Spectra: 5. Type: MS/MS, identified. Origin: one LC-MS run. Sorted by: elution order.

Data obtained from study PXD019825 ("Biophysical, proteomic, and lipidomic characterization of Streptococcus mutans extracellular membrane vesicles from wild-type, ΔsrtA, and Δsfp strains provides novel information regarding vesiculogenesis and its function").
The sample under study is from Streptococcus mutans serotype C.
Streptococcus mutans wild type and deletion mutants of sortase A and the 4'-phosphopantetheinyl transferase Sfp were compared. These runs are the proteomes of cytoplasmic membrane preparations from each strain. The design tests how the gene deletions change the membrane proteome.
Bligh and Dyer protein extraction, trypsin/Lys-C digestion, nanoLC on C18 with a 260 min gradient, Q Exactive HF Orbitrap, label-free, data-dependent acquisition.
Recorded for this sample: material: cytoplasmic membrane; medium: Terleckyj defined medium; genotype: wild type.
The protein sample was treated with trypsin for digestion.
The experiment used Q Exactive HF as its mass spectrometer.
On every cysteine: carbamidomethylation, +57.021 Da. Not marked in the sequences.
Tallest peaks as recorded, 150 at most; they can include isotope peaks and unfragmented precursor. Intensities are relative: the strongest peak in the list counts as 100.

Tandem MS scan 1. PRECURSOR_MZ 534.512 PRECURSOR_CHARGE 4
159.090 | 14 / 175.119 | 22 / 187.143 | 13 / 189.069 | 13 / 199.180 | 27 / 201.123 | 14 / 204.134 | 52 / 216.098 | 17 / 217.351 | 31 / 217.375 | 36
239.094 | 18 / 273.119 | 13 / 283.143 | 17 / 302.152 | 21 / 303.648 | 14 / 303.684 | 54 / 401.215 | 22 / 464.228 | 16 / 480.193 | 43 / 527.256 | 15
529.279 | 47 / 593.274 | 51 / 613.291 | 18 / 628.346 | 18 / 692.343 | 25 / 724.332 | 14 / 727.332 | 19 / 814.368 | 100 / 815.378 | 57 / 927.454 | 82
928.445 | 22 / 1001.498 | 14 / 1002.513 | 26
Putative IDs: {"KM[Oxidation]M[Oxidation]GLVSQGMILSAEHADGK": "90%"}
Formula: C88H151N25O30S3; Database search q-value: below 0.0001; Observed mass: 2134.019 Da; Order not shown by the fragments: K1-G4, S7-I11, A14-E15, H16-D18, G19-K20
Fragment matches:
204.134: y2
527.256: y5
727.332: y7
814.368: y8
927.454: y9
464.228: y9++
480.193: b4
593.274: b5
692.343: b6
529.279: b5-CH4SO
628.346: b6-CH4SO
189.069: internal GM
201.123: internal LS
216.098: internal SQ
273.119: internal SQG
302.152: internal GMI
815.378: y8 iso1

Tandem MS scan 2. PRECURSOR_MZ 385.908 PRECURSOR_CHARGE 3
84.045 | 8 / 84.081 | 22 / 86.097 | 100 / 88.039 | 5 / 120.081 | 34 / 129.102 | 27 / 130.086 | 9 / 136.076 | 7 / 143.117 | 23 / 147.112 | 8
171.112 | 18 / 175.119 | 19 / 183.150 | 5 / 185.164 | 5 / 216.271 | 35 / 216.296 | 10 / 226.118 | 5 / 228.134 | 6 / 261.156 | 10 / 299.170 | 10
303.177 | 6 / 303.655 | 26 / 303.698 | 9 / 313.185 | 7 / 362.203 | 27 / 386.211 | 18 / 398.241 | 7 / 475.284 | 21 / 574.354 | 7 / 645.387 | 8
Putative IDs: {"VAVAGIAVITNK": "99%"}
Formula: C52H94N14O15; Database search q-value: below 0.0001; Observed mass: 1154.702 Da; Order not shown by the fragments: V1-A2, V3-G5
Fragment matches:
147.112: y1
261.156: y2
362.203: y3
475.284: y4
574.354: y5
645.387: y6
171.112: b2
398.241: b5
129.102: y1-H2O
130.086: y1-NH3
143.117: a2
228.134: internal VAG
299.170: internal AVAG
313.185: internal AGIA
84.081: imm. K-NH3
86.097: imm. L/I

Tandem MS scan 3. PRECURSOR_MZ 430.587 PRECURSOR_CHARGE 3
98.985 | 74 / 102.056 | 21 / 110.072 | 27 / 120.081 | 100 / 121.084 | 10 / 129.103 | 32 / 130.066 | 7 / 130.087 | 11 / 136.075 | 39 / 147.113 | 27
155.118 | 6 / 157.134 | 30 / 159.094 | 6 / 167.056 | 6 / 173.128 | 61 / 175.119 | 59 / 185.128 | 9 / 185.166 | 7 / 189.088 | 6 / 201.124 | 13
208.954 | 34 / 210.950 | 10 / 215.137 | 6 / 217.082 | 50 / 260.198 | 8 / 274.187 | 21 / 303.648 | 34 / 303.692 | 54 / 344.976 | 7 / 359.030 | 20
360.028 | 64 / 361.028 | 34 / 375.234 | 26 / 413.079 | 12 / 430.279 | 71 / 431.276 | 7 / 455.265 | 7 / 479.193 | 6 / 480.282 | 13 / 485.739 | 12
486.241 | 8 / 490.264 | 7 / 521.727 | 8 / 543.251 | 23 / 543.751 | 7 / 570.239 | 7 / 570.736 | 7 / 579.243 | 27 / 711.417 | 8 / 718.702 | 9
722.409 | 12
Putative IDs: {"AIVNGIELGYIK": "90%"}
Formula: C60H100N14O17; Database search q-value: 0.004; Observed mass: 1288.739 Da; Order not shown by the fragments: A1-I2, V3-G5, E7-L8, G9-Y10
Fragment matches:
147.113: y1
260.198: y2
480.282: y4
722.409: y6
185.128: b2
455.265: b5
129.103: y1-H2O
130.087: y1-NH3
157.134: a2
102.056: imm. E
136.075: imm. Y

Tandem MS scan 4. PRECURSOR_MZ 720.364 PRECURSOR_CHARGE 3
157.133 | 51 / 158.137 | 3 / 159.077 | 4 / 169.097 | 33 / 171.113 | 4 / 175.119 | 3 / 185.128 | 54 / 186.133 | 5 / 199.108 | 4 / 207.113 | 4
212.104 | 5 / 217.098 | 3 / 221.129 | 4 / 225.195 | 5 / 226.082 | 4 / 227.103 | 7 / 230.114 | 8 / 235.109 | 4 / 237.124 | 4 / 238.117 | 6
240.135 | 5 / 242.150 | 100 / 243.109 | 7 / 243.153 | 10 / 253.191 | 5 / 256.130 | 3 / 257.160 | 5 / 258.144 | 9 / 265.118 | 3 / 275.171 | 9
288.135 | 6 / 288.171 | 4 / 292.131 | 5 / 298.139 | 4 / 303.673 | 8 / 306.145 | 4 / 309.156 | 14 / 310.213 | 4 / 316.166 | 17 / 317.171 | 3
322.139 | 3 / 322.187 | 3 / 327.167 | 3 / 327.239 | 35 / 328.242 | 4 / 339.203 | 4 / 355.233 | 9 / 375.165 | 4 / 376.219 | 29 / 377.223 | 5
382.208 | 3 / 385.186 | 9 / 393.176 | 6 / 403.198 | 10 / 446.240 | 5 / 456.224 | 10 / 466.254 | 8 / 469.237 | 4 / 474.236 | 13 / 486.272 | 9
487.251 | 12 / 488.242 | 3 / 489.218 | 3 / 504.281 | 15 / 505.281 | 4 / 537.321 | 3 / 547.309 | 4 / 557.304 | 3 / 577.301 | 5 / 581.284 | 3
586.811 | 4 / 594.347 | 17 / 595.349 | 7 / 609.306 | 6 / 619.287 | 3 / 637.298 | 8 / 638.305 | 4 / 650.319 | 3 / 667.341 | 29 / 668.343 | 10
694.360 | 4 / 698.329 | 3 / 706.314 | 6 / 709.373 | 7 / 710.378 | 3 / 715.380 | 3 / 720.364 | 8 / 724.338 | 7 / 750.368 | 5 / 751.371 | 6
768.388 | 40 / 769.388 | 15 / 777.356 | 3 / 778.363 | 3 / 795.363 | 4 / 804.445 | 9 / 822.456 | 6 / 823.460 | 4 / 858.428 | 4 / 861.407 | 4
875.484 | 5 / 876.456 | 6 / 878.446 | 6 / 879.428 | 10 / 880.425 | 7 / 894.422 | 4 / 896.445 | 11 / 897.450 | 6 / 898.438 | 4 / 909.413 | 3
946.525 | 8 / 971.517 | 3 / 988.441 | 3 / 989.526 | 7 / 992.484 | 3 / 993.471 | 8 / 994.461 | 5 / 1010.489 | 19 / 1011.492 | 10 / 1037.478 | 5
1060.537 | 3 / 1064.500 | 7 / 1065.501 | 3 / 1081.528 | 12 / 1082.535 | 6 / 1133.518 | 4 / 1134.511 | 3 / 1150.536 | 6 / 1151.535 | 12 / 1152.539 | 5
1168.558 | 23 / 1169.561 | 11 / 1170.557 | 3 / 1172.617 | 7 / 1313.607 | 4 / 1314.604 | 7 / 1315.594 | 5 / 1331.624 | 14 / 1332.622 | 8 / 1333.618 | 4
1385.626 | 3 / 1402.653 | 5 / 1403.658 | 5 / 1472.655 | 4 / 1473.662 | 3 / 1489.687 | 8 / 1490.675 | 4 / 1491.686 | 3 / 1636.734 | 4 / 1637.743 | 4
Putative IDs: {"ALGLPAFSAYSANQTYQTQK": "99%"}
Formula: C97H147N25O31; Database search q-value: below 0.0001; Observed mass: 2158.070 Da; Order not shown by the fragments: A1-L2, P5-F7, Q19-K20
Fragment matches:
275.171: y2
376.219: y3
504.281: y4
667.341: y5
768.388: y6
896.445: y7
1010.489: y8
1081.528: y9
1168.558: y10
1331.624: y11
1402.653: y12
1489.687: y13
185.128: b2
242.150: b3
355.233: b4
257.160: y2-H2O
258.144: y2-NH3
486.272: y4-H2O
487.251: y4-NH3
650.319: y5-NH3
879.428: y7-NH3
992.484: y8-H2O
993.471: y8-NH3
1064.500: y9-NH3
1151.535: y10-NH3
1313.607: y11-H2O
1314.604: y11-NH3
1385.626: y12-NH3
1472.655: y13-NH3
894.422: y16-NH3++
1060.537: b11-H2O
157.133: a2
327.239: a4
720.364: parent+++
159.077: internal SA
169.097: internal PA
171.113: internal LG
207.113: internal FS-CO
212.104: internal QT-H2O
217.098: internal FS-H2O
230.114: internal QT
235.109: internal FS
237.124: internal TY-CO
243.109: internal NQ
265.118: internal TY
288.135: internal AFS-H2O
292.131: internal YQ
306.145: internal AFS
316.166: internal PAF
322.139: internal SAY
339.203: internal GLPA
375.165: internal QTY-H2O
393.176: internal QTY
403.198: internal PAFS
474.236: internal PAFSA
637.298: internal PAFSAY
158.137: a2 iso1
186.133: b2 iso1
243.153: b3 iso1
317.171: internal PAF iso1
328.242: a4 iso1
377.223: y3 iso1
505.281: y4 iso1
638.305: internal PAFSAY iso1
668.343: y5 iso1
769.388: y6 iso1
880.425: y7-NH3 iso1
897.450: y7 iso1
1011.492: y8 iso1
1065.501: y9-NH3 iso1
1082.535: y9 iso1
1152.539: y10-NH3 iso1
1169.561: y10 iso1
1170.557: y10 iso2
1332.622: y11 iso1
1333.618: y11 iso2
1403.658: y12 iso1
1473.662: y13-NH3 iso1
Likely interfering peptide: ALHDNFSIKEGLMTTIHAYTGDQMVLDGPHRK (5+, m/z 719.96): b3 322.187, y5 594.347, b6 698.329, y6 709.373, y7 822.456, b8 898.438

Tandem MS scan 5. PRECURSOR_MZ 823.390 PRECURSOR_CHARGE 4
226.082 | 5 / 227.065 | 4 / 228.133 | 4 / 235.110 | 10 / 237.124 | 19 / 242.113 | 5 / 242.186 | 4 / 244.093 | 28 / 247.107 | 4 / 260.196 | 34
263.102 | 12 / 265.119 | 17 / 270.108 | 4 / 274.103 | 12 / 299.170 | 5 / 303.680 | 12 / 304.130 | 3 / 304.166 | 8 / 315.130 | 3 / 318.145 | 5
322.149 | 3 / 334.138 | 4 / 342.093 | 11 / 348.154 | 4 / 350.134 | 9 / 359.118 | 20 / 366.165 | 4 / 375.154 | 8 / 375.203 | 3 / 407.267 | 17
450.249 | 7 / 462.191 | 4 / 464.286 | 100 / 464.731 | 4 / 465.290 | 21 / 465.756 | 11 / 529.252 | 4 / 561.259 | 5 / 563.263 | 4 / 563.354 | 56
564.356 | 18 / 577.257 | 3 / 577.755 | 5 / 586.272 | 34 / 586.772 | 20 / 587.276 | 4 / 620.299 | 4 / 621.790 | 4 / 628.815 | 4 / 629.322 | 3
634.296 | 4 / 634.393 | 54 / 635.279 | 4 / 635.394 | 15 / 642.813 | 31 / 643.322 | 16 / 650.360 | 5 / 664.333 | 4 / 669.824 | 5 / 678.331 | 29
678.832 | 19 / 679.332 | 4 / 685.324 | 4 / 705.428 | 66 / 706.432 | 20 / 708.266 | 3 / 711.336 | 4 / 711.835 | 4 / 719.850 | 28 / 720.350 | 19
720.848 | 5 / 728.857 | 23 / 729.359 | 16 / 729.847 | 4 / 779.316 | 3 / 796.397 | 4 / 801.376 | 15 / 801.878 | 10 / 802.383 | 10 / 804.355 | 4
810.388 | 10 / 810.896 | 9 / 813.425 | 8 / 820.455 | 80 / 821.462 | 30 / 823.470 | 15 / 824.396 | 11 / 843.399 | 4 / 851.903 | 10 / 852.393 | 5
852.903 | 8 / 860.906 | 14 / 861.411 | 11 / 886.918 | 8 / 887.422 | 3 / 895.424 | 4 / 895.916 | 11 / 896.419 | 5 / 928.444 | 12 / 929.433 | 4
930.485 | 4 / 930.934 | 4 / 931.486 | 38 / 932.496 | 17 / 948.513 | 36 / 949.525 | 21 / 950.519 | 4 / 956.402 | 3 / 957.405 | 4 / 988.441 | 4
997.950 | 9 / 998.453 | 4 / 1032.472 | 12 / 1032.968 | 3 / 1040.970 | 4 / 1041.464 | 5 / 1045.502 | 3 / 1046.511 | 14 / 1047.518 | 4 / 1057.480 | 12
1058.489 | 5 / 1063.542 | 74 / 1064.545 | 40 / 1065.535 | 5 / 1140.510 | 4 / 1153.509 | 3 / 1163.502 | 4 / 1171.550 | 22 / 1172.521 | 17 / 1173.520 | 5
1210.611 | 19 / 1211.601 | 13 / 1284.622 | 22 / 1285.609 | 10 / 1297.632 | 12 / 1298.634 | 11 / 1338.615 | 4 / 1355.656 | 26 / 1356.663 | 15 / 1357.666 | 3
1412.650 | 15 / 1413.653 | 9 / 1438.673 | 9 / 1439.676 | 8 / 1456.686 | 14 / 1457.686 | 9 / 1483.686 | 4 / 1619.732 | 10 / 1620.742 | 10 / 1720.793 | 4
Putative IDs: {"KSPHSLYDENLATYTSADSFDQDAAVGFIK": "99%"}
Formula: C146H216N36O51; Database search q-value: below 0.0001; Observed mass: 3289.531 Da; Order not shown by the fragments: K1-H4, S5-L6, I29-K30
Fragment matches:
260.196: y2
407.267: y3
464.286: y4
563.354: y5
634.393: y6
705.428: y7
820.455: y8
948.513: y9
1063.542: y10
1210.611: y11
1297.632: y12
1412.650: y13
1483.686: y14
450.249: b4
650.360: b6
813.425: b7
928.444: b8
464.731: b8++
1057.480: b9
529.252: b9++
1171.550: b10
586.272: b10++
1284.622: b11
642.813: b11++
1355.656: b12
678.331: b12++
1456.686: b13
728.857: b13++
810.388: b14++
1720.793: b15
860.906: b15++
1040.970: b19++
242.186: y2-H2O
931.486: y9-NH3
465.756: y9-H2O++
1046.511: y10-NH3
796.397: b7-NH3
1153.509: b10-H2O
577.755: b10-NH3++
634.296: b11-NH3++
1338.615: b12-NH3
669.824: b12-NH3++
1438.673: b13-H2O
719.850: b13-H2O++
801.376: b14-H2O++
851.903: b15-H2O++
852.393: b15-NH3++
895.424: b16-H2O++
895.916: b16-NH3++
930.934: b17-H2O++
988.441: b18-H2O++
1032.472: b19-NH3++
1163.502: b21-NH3++
226.082: internal EN-H2O
228.133: internal NL
237.124: internal TY-CO
244.093: internal EN
247.107: internal TY-H2O
263.102: internal FD
265.119: internal TY
274.103: internal SAD
299.170: internal NLA
304.166: internal VGF
315.130: internal QDA
322.149: internal SPH
348.154: internal TYT-H2O
350.134: internal DSF
359.118: internal DEN
366.165: internal TYT
375.203: internal AVGF
465.290: y4 iso1
564.356: y5 iso1
586.772: b10++ iso1
587.276: b10++ iso2
635.394: y6 iso1
678.832: b12++ iso1
679.332: b12++ iso2
706.432: y7 iso1
720.350: b13-H2O++ iso1
720.848: b13-H2O++ iso2
729.359: b13++ iso1
801.878: b14-H2O++ iso1
802.383: b14-H2O++ iso2
810.896: b14++ iso1
821.462: y8 iso1
861.411: b15++ iso1
896.419: b16-NH3++ iso1
932.496: y9-NH3 iso1
949.525: y9 iso1
1032.968: b19-NH3++ iso1
1041.464: b19++ iso1
1047.518: y10-NH3 iso1
1058.489: b9 iso1
1064.545: y10 iso1
1298.634: y12 iso1
1356.663: b12 iso1
1357.666: b12 iso2
1413.653: y13 iso1
1439.676: b13-H2O iso1
1457.686: b13 iso1